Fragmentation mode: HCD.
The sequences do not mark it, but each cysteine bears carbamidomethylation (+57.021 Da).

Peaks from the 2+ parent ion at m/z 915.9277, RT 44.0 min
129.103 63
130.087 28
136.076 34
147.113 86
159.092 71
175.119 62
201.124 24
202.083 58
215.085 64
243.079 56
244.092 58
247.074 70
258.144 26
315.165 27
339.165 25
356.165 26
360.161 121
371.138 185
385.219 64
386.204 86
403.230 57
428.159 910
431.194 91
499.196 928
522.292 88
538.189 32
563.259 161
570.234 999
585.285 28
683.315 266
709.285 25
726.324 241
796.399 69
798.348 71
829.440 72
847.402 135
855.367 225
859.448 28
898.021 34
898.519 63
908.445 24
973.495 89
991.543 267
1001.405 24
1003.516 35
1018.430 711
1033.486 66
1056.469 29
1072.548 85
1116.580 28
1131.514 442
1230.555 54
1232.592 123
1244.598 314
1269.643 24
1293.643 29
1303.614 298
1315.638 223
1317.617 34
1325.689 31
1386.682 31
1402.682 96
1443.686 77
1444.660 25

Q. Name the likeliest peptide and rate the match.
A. CVQGAALLYEYCQQK
Confidence: secure
Could also be: none in contention

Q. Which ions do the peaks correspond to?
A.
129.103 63 y1-18
130.087 28 y1-17
136.076 34 imm(Y)
147.113 86 y1
159.092 71 ?
175.119 62 ?
201.124 24 ?
202.083 58 ?
215.085 64 ?
243.079 56 ?
244.092 58 ?
247.074 70 ?
258.144 26 y2-17
315.165 27 ?
339.165 25 ?
356.165 26 ?
360.161 121 ?
371.138 185 b3-17
385.219 64 y3-18
386.204 86 y3-17
403.230 57 y3
428.159 910 b4-17
431.194 91 ?
499.196 928 b5-17
522.292 88 ?
538.189 32 ?
563.259 161 y4
570.234 999 b6-17
585.285 28 ?
683.315 266 b7-17
709.285 25 ?
726.324 241 y5
796.399 69 b8-17
798.348 71 ?
829.440 72 ?
847.402 135 ?
855.367 225 y6
859.448 28 ?
898.021 34 ?
898.519 63 ?
908.445 24 ?
973.495 89 ?
991.543 267 ?
1001.405 24 y7-17
1003.516 35 ?
1018.430 711 y7
1033.486 66 ?
1056.469 29 ?
1072.548 85 ?
1116.580 28 ?
1131.514 442 y8
1230.555 54 ?
1232.592 123 ?
1244.598 314 y9
1269.643 24 ?
1293.643 29 ?
1303.614 298 ?
1315.638 223 y10
1317.617 34 ?
1325.689 31 ?
1386.682 31 y11
1402.682 96 ?
1443.686 77 y12
1444.660 25 ?

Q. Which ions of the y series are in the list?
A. y1, y3, y4, y5, y6, y7, y8, y9, y10, y11 and y12.

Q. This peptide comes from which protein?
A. L-2-hydroxyglutarate dehydrogenase, mitochondrial (L2HGDH, Q9H9P8), residues 113 to 127.

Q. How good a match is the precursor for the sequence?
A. Using the theoretical m/z of 915.9293, one obtains an error of -1.7 ppm.